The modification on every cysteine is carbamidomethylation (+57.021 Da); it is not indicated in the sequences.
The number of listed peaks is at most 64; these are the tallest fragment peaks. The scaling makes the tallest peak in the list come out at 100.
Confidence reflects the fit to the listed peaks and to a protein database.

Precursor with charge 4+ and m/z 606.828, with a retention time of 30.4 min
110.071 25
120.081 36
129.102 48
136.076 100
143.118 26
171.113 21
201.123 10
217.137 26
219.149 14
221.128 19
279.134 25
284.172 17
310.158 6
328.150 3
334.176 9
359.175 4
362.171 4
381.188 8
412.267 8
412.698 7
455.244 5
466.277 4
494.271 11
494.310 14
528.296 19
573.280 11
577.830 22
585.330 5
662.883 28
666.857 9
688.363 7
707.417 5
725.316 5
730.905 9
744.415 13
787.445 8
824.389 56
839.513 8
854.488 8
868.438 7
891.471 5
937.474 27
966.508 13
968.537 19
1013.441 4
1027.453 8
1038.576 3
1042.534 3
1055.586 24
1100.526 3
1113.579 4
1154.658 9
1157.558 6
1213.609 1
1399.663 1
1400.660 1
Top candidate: VGSHITGGDIYGIVSENSLIKHK
Certainty: very high
Intensity explained: 63%
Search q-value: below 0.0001
What each peak is: 110.071 (imm(H)), 129.102 (a2), 136.076 (imm(Y)), 143.118 (int(GI-CO)), 171.113 (int(GI)), 201.123 (int(SL)), 284.172 (y2), 334.176 (int(IYG)), 381.188 (b4), 412.267 (y3), 412.698 (b9++), 466.277 (a5), 494.271 (b5), 528.296 (y9++), 577.830 (y10++), 662.883 (y12++), 744.415 (y13++), 824.389 (b9), 839.513 (y7), 937.474 (b10), 1055.586 (y9), 1154.658 (y10), 1157.558 (b12)

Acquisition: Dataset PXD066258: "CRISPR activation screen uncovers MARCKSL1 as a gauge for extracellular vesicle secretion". Organism(s): Homo sapiens. The digesting enzyme was trypsin. MS2 fragmentation method: HCD.